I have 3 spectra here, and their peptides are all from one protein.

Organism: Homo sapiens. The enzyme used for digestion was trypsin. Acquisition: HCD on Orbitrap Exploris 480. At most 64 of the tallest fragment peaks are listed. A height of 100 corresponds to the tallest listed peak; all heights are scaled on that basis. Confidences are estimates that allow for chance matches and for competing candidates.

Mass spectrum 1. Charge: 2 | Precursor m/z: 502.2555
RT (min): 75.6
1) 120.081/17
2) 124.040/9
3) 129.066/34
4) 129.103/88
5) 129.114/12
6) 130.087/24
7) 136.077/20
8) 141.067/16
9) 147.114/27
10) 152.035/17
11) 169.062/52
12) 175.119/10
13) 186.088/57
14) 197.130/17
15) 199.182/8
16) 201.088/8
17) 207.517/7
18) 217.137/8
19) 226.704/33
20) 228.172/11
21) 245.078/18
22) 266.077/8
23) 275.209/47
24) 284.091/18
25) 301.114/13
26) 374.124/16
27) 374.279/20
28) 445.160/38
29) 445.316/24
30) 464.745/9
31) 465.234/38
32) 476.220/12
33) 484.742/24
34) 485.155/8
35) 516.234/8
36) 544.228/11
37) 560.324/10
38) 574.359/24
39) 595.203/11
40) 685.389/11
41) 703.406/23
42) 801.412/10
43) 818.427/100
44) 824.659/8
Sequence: GQDEEAVKK 0.99
Peak annotations:
ion	m/z
y1	147.114
y2	275.209
y3	374.279
y4	445.316
y5	574.359
y6	703.406
y7	818.427
b2	186.088
b3	301.114
y1-H2O	129.103
y1-NH3	130.087
y6-H2O	685.389
y7-NH3	801.412
y8-H2O^2	464.745
y8-NH3^2	465.234
b2-NH3	169.062
b3-NH3	284.091
internal EA	201.088
internal VK	228.172
internal DE	245.078
internal DEE	374.124
internal DEEA	445.160

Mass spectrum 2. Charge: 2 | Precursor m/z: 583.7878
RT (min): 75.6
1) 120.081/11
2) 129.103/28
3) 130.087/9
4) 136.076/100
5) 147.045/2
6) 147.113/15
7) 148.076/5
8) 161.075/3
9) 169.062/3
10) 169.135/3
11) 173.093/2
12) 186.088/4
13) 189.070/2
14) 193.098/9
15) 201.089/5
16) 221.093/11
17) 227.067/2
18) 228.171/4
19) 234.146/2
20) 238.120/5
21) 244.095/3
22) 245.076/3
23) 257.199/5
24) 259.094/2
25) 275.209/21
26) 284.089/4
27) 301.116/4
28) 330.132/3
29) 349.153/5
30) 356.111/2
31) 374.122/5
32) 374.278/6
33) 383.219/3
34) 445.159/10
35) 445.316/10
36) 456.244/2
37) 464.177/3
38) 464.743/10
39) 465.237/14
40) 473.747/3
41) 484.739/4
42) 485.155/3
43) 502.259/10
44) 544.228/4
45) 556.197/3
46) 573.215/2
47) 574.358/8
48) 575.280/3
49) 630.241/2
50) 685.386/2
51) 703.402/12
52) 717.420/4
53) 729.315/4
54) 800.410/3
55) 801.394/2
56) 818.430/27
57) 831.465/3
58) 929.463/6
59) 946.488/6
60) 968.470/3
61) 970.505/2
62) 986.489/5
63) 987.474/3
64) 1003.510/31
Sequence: YGQDEEAVKK 0.99
Peak annotations:
ion	m/z
y1	147.113
y2	275.209
y3	374.278
y4	445.316
y5	574.358
y6	703.402
y7	818.430
y8	946.488
y8^2	473.747
y9	1003.510
y9^2	502.259
b2	221.093
b3	349.153
b4	464.177
y1-H2O	129.103
y1-NH3	130.087
y2-H2O	257.199
y6-H2O	685.386
y8-NH3	929.463
y8-H2O^2	464.743
y8-NH3^2	465.237
y9-NH3	986.489
a2	193.098
p-NH3^2	575.280
internal EA-CO	173.093
internal GQ	186.088
internal EA	201.089
internal DE-H2O	227.067
internal VK	228.171
internal QD	244.095
internal DE	245.076
internal EE	259.094
internal GQD	301.116
internal EEA	330.132
internal DEE-H2O	356.111
internal DEE	374.122
internal DEEA	445.159
Y immonium	136.076

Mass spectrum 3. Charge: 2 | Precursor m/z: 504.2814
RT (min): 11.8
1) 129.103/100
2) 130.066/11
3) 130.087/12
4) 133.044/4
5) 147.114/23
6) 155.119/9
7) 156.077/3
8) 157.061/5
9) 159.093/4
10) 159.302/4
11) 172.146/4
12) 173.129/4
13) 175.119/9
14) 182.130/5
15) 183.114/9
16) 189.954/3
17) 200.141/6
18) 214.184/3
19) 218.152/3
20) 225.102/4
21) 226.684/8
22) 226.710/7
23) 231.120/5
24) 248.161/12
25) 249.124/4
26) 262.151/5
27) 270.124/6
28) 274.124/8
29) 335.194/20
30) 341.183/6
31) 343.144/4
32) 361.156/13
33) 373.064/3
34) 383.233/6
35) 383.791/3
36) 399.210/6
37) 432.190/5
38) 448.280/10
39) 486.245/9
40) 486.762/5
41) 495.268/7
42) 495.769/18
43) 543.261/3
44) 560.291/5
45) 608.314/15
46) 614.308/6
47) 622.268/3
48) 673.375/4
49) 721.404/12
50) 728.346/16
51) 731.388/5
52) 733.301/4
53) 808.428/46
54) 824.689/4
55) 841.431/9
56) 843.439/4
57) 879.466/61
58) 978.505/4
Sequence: KASLC(cam)ISTK 0.99
Peak annotations:
ion	m/z
y1	147.114
y2	248.161
y3	335.194
y4	448.280
y5	608.314
y6	721.404
y7	808.428
y8	879.466
b2	200.141
b5	560.291
b6	673.375
y1-H2O	129.103
y1-NH3	130.087
b2-H2O	182.130
b2-NH3	183.114
b4-NH3	383.233
b5-NH3	543.261
b8-H2O	843.439
a2	172.146
p-NH3^2	495.769
internal LC(cam)	274.124
internal SLC(cam)-H2O	343.144
internal SLC(cam)	361.156
C(cam) immonium	133.044

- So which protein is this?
  Poly [ADP-ribose] polymerase 1 (PARP1, P09874).

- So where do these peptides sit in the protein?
  KASLCISTK (425-433), YGQDEEAVKK (645-654), GQDEEAVKK (646-654).

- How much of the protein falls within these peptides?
  A total of 19 of 1014 residues (2%).